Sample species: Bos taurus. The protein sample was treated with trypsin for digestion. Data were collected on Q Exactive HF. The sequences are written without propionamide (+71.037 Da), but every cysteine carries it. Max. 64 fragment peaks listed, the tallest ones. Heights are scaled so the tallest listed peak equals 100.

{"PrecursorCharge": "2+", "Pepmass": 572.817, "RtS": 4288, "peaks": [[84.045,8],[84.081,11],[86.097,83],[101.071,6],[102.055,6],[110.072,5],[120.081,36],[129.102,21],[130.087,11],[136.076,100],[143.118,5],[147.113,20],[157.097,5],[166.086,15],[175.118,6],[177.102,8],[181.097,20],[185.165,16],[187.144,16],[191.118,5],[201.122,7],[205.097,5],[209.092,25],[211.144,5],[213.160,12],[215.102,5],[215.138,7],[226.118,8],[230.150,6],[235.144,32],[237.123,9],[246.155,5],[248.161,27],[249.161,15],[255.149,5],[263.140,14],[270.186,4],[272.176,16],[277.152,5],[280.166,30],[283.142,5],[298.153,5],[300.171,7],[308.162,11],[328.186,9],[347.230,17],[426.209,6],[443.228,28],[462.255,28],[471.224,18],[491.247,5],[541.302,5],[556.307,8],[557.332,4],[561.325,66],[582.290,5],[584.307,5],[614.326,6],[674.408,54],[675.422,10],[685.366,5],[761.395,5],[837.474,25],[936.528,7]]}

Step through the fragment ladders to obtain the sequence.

Converting the precursor at m/z 572.817 (2+) to neutral mass gives 1143.619 Da.

Series: y; read from: C-terminus; start: water plus a proton (19.018):
y1 147.113: +128.095 = K
y2 248.161: +101.048 = T
y3 347.230: +99.069 = V
y4 462.255: +115.025 = D
y5 561.325: +99.070 = V
y6 674.408: +113.083 = L/I
y7 837.474: +163.066 = Y
From the last y ion to the whole peptide (MH+): 307.15 = a stretch of undetermined residues

The b-ion series, read from the N-terminus, with a start of 1.007 (one proton):
b2 209.092: +208.085 = maybe A + H; order not shown
b3 308.162: +99.070 = V
b4 471.224: +163.062 = Y
b5 584.307: +113.083 = L/I

These steps get as far as [gap 208.085]VYLVDVTK, leaving the gaps open. L is written for L/I.

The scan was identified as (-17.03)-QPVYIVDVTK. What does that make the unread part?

208.085: (-17.03)-QP, 208.085 by calculation
Peptide mass: 1143.618 Da (calculated).

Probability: 99%
Ions assigned:
84.05  a1
84.08  immonium K-NH3
86.10  immonium L/I
101.07  immonium Q
129.10  y1-H2O
130.09  y1-NH3
136.08  immonium Y
147.11  y1
181.10  a2
185.17  int IV-CO
201.12  int VT
209.09  b2
213.16  int IV
215.10  int VD
230.15  y2-H2O
235.14  int VY-CO
248.16  y2
249.16  int YI-CO
263.14  int VY
277.15  int YI
280.17  a3
308.16  b3
328.19  int IVD
347.23  y3
443.23  a4
462.26  y4
471.22  b4
491.25  int YIVD
561.33  y5
584.31  b5
674.41  y6
837.47  y7